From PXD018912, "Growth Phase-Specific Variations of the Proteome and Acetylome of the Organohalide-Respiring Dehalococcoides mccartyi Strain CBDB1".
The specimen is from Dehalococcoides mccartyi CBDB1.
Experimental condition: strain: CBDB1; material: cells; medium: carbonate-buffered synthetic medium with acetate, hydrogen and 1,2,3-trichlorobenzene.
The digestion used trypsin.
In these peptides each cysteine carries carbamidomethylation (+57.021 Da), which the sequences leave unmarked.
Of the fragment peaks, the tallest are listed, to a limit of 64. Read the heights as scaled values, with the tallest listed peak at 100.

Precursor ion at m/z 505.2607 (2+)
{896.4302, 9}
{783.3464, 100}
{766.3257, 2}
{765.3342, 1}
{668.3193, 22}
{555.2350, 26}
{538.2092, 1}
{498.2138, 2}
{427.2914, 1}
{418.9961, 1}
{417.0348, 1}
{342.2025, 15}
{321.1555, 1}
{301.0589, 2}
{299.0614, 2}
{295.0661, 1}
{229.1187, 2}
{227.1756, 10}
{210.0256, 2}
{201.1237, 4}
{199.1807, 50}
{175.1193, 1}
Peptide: LIDIGCYR (very strong)
Modified residues: only the fixed ones | Molecular formula: C44H72N12O13S | Monoisotopic mass: 1008.5063 Da | Backbone bonds with an ion: 6 of 7 | Protein: Small ribosomal subunit protein uS13 (rpsM, Q3ZZP9) | Precursor neutral mass: 1008.507 Da | Order taken from the database: C6-Y7
Matched peaks: 175.1193 (y1), 199.1807 (a2), 201.1237 (int. ID-CO), 227.1756 (b2), 229.1187 (int. ID), 321.1555 (y2-NH3), 342.2025 (b3), 498.2138 (y3), 538.2092 (y4-NH3), 555.2350 (y4), 668.3193 (y5), 765.3342 (y6-H2O), 766.3257 (y6-NH3), 783.3464 (y6), 896.4302 (y7)